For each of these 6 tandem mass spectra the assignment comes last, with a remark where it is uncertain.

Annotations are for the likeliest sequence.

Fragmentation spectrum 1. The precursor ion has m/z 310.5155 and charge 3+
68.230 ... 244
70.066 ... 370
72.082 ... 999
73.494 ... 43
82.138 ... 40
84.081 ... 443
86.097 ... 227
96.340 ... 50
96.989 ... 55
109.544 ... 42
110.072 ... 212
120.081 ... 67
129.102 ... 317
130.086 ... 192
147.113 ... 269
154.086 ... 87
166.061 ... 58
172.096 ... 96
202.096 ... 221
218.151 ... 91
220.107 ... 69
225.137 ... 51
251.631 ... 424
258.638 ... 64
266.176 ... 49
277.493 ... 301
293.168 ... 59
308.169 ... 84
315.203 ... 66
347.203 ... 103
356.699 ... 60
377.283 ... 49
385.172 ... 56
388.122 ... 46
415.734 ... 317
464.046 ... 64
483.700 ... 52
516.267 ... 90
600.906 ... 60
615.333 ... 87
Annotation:
ion	m/z
y1 +K	147.113
y2 +A	218.151
y3 +P	315.203
y6++ +AH(+57.02)L	347.203
y7++ +H	415.734
y7+++	277.493
b3 +VHA	308.169
b4++ +H(+57.02)	251.631
b5 +L	615.333
b6++ +P	356.699
y1-H2O	129.102
y1-NH3	130.086
internal-HAH(+57.02)L	516.267
imm P	70.066
imm V	72.082
imm K-NH3	84.081
imm L/I	86.097
imm H	110.072
First choice: VHAH(+57.02)LPAK, probability 70%

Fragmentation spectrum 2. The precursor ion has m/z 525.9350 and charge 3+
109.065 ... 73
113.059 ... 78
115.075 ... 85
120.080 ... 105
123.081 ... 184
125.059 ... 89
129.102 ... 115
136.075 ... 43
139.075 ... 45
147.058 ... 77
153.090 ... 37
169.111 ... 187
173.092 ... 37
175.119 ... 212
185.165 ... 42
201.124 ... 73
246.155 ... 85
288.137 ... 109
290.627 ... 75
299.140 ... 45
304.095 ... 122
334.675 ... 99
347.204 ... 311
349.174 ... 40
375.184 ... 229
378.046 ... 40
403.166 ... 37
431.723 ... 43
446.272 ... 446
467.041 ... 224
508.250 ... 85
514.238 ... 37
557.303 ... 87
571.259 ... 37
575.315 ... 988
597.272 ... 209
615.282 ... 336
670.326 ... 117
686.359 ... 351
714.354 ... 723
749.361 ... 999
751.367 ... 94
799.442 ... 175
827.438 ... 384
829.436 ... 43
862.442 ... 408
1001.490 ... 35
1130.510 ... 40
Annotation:
ion	m/z
y1 +R	175.119
y2 +A	246.155
y3 +T	347.204
y4 +V	446.272
y5 +E	575.315
b4	514.238
b5 +G	571.259
b9	1001.490
y5-H2O	557.303
First choice: (+57.02)-GRDQGSVIMEVTAR, probability 25% / GRD(+57.02)QGSVIMEVTAR, probability 25%

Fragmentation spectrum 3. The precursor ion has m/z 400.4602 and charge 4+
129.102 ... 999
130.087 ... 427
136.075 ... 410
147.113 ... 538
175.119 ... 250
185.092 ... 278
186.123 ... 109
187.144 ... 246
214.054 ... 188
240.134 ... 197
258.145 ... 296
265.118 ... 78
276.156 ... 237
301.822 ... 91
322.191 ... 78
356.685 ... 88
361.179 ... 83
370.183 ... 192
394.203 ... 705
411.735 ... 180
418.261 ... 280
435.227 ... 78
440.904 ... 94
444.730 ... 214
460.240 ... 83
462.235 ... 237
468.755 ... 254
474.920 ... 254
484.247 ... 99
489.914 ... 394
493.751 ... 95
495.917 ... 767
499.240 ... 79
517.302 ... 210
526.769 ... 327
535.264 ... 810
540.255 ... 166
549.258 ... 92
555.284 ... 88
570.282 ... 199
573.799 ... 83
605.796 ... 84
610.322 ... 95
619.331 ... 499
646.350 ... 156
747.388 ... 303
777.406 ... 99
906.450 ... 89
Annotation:
ion	m/z
y1 +K	147.113
y2 +E	276.156
y5 +GAI	517.302
y7 +TE	747.388
y10++ +PAH(+57.02)	555.284
y11++ +K	619.331
y12+++ +M(+15.99)	462.235
y13+++ +T	495.917
b10++	570.282
b11++ +A	605.796
y1-H2O	129.102
y1-NH3	130.087
y2-H2O	258.145
y11-H2O++	610.322
a2	187.144
First choice: LTM(+15.99)KPAH(+57.02)TEGAIEK, probability 40% / LTM(+15.99)K(+57.02)PAHTEGAIEK, probability 20% / (+57.02)-LTM(+15.99)KPAHTEGAIEK, probability 10%

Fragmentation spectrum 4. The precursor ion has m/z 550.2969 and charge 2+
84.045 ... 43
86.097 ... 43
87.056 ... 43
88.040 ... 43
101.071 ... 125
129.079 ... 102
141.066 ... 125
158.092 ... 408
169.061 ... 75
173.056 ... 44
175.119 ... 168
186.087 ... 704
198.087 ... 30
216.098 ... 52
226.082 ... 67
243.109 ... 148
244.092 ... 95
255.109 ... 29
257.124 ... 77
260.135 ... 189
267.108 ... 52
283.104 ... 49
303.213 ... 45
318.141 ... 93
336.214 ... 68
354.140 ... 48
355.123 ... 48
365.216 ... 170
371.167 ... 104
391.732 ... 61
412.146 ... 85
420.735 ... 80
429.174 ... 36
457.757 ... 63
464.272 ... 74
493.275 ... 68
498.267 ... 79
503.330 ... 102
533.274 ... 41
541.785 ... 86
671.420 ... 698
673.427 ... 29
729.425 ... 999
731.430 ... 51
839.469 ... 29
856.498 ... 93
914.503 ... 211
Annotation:
ion	m/z
y1 +R	175.119
y2 +K	303.213
y4 +SI	503.330
y6 +PE	729.425
y6++	365.216
y8 +GQ	914.503
y8++	457.757
y9++ +A	493.275
b2 +NA	186.087
b3 +G	243.109
b4 +Q	371.167
y7-H2O	839.469
y7-NH3++	420.735
b2-NH3	169.061
b3-NH3	226.082
b4-NH3	354.140
a1	87.056
a2	158.092
precursor-NH3++	541.785
internal-AGQ	257.124
imm E-H2O	84.045
imm L/I	86.097
imm Q	101.071
First choice: NAGQPESIKR, probability 99%

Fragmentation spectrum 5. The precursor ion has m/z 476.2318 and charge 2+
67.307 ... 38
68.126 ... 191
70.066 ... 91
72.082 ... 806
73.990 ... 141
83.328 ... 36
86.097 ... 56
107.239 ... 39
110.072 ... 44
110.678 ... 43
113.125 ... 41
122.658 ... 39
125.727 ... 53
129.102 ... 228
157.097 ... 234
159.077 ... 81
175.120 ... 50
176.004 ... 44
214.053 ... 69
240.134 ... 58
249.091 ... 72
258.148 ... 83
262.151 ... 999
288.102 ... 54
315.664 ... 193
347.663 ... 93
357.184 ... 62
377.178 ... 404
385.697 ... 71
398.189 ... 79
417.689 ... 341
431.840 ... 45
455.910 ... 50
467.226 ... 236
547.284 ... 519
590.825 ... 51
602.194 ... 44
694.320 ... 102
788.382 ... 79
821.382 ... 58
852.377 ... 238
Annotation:
ion	m/z
y1 +R	175.120
y2 +S	262.151
y3 +N(+0.98)	377.178
y5 +GI	547.284
y6 +M(+15.99)	694.320
y6++	347.663
y7++ +T	398.189
b2 +VG	157.097
b3 +T	258.148
y6-CH4SO++	315.664
y8-H2O++	417.689
b3-H2O	240.134
a2	129.102
precursor-H2O++	467.226
internal-GT	159.077
internal-TM(+15.99)	249.091
imm V	72.082
imm L/I	86.097
First choice: VGTM(+15.99)GIN(+0.98)SR, probability 99%

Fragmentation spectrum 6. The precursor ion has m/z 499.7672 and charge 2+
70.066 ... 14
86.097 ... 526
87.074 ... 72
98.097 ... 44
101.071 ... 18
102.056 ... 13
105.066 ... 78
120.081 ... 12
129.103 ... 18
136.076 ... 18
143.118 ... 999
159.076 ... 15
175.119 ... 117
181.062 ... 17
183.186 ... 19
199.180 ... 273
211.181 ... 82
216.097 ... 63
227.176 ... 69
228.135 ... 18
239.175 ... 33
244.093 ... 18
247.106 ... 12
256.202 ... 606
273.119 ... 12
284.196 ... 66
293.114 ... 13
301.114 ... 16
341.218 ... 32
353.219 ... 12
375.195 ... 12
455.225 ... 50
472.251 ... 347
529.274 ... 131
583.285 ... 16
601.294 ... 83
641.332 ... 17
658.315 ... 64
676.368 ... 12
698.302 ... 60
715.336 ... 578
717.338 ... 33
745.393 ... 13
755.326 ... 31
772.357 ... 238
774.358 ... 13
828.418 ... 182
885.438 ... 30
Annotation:
ion	m/z
y1 +R	175.119
y3 +AE	375.195
y4 +P	472.251
y5 +E	601.294
y6 +N	715.336
y7 +L	828.418
b2 +(+57.02)-LL	284.196
y4-NH3	455.225
y5-H2O	583.285
y6-NH3	698.302
a1	143.118
a2	256.202
internal-NE-CO	216.097
internal-LN	228.135
internal-NE	244.093
imm P	70.066
imm L/I	86.097
imm E	102.056
First choice: (+57.02)-LLNEPAER, probability 75%

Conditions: The sample comes from Xenopus laevis. The study asks how folate receptor 1 (FOLR1) acts during neural tube formation beyond its role in folate transport. FOLR1 was immunoprecipitated from lysates of neurulating Xenopus laevis embryos, and the co-precipitated proteins were identified by LC-MS/MS. Control immunoprecipitations used anti-GFP antibody or normal rabbit IgG. Cleaved with trypsin. Source instrument: Q Exactive.